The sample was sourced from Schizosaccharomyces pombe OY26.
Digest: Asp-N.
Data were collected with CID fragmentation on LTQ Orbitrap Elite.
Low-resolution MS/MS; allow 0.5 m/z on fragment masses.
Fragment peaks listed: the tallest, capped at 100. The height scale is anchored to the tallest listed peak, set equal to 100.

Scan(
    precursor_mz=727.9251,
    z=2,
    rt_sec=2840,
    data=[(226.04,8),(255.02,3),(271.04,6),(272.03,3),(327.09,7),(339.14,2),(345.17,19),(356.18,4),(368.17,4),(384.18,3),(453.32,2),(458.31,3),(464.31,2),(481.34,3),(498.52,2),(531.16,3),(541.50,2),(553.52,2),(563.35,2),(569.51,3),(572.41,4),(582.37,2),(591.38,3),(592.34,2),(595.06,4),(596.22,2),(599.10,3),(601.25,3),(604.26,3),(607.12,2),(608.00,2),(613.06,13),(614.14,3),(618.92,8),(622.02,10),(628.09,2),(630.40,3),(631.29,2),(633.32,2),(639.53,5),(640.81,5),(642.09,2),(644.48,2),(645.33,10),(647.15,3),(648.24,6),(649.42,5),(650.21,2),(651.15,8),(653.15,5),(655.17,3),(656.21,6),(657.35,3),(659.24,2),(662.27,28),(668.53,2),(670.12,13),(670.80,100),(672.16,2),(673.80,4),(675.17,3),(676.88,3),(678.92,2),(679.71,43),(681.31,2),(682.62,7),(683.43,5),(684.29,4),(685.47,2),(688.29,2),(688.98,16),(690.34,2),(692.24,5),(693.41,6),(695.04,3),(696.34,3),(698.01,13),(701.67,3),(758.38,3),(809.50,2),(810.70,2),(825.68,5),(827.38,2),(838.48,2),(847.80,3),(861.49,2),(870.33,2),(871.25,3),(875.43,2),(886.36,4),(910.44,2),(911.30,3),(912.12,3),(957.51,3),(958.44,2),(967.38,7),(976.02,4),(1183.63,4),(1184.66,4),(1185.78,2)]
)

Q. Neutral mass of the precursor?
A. From (m/z − 1.00728) × 2 we get 1453.836 Da.

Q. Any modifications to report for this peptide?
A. No, nothing to report.

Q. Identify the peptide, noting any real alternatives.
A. DRLIAQKVTSARP (confident)

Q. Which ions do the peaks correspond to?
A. 368.17 [b(3)-NH3], 481.34 [b(4)-NH3], 531.16 [y(5)], 630.40 [y(6)], 670.80 [y(12)^2+ or b(12)^2+], 758.38 [y(7)], 957.51 [y(9)]

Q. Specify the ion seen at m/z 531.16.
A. The signal at m/z 531.16 is annotated y(5): the last 5 residues (TSARP), charge 1+.

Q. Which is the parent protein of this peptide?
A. Acetyl-CoA carboxylase (cut6, P78820), residues 573 to 585.

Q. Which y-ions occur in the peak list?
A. y5, y6, y7 and y9.